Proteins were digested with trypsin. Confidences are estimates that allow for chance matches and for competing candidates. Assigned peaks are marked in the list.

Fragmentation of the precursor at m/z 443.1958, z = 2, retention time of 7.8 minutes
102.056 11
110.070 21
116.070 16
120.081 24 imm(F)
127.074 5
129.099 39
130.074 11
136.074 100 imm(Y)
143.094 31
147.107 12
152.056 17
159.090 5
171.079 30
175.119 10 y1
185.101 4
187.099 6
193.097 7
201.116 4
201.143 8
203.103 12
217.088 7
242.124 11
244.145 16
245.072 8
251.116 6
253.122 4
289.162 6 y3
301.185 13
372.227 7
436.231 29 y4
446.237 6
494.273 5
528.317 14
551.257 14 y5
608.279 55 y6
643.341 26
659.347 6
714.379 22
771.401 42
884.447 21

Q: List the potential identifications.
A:
1. GGYGDFGGR (secure)

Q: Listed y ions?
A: y1, y3, y4, y5 and y6.

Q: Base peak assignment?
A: m/z 136.074 corresponds to imm(Y), i.e. the immonium ion of tyrosine.

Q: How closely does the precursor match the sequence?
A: Using the theoretical m/z of 443.1961, one obtains an error of -0.7 ppm.